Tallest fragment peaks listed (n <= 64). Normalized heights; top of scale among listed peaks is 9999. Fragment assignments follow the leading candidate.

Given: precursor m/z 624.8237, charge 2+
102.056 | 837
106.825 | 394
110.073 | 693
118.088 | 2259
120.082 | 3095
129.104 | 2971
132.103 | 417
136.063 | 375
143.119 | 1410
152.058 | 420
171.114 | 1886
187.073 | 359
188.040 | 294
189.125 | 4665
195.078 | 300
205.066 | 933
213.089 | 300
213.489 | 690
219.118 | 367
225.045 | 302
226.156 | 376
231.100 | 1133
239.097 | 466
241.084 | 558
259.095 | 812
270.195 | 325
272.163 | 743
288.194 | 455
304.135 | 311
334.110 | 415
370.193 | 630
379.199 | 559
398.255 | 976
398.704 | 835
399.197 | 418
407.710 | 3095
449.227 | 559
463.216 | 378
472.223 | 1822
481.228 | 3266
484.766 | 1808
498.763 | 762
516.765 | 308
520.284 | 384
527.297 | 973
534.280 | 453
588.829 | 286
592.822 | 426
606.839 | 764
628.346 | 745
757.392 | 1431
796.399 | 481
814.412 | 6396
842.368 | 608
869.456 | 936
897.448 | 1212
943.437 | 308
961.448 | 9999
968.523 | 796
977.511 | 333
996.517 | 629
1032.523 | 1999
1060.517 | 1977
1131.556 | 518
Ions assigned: 118.09 y1; 189.13 y2; 288.19 y3; 270.20 b2; 398.26 b3; 527.30 b4; 628.35 b5; 757.39 b6; 379.20 b6++; 814.41 b7; 407.71 b7++; 961.45 b8; 481.23 b8++; 1060.52 b9; 1131.56 b10; 171.11 y2-H2O; 370.19 b6-H2O++; 796.40 b7-H2O; 398.70 b7-H2O++; 399.20 b7-NH3++; 897.45 b8-CH4SO; 943.44 b8-H2O; 472.22 b8-H2O++; 996.52 b9-CH4SO; 1032.52 a9; 592.82 parent-CH4SO++; 187.07 EG internal; 205.07 GM(ox) internal; 213.09 ET-H2O internal; 231.10 ET internal; 304.14 GM(ox)V internal; 334.11 EGM(ox) internal; 102.06 Imm-E
Ranking: {"RLQETEGM(ox)VAV": 0.99}
Modified residues: oxidation on M8 | Intensity explained: 70% | Organism: Homo sapiens | Neutral mass: 1247.633 Da

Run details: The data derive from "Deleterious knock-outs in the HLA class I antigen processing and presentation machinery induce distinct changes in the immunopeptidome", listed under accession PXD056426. The material is from Homo sapiens. Conditions of this sample: strain: HAP1; material: cultured cells; extract: HLA class I immunopeptides (W6/32 immunoprecipitation). The spectra come from peptides that were not subjected to protease digestion. Measured on Q Exactive HF (HCD).